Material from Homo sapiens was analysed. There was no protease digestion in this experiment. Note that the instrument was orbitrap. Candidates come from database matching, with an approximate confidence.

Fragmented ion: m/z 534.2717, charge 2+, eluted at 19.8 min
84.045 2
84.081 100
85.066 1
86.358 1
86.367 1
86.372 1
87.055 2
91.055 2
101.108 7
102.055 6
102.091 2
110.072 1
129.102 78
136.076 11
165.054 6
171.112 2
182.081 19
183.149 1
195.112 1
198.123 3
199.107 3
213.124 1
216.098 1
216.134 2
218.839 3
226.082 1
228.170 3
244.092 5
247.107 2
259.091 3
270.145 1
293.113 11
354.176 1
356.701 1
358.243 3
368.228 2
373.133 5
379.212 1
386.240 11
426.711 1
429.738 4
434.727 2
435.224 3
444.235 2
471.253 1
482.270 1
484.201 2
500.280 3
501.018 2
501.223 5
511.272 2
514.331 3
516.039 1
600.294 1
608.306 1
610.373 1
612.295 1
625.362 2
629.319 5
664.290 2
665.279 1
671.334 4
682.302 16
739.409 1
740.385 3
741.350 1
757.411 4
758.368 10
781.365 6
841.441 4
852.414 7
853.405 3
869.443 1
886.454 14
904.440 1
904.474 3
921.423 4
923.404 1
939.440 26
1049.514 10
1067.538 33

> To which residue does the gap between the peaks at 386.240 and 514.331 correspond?
The gap comes to 128.091. The residue that fits is lysine (K), residue mass 128.095.

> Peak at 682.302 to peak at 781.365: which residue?
The interval measures 99.063 and matches valine (V), residue mass 99.068.

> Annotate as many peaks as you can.
182.081 y1, 682.302 y5, 781.365 y6, 852.414 y7, 426.711 y7²⁺, 939.440 y8, 216.134 b2, 386.240 b4, 514.331 b5, 757.411 b7, 379.212 b7²⁺, 886.454 b8, 293.113 y2-H2O, 664.290 y5-H2O, 665.279 y5-NH3, 921.423 y8-H2O, 198.123 b2-H2O, 199.107 b2-NH3, 270.145 b3-NH3, 368.228 b4-H2O, 610.373 b6-H2O, 739.409 b7-H2O, 740.385 b7-NH3, 869.443 b8-NH3, 434.727 b8-H2O²⁺, 435.224 b8-NH3²⁺, 101.108 a1, 358.243 a4, 1067.538 precursor, 373.133 internal-NEE, 471.253 internal-VKNE, 84.045 imm. E-H2O, 84.081 imm. K-NH3, 87.055 imm. N, 102.055 imm. E, 136.076 imm. Y

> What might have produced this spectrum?
KSAVKNEEY 0.99

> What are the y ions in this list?
y1, y5, y6, y7 and y8.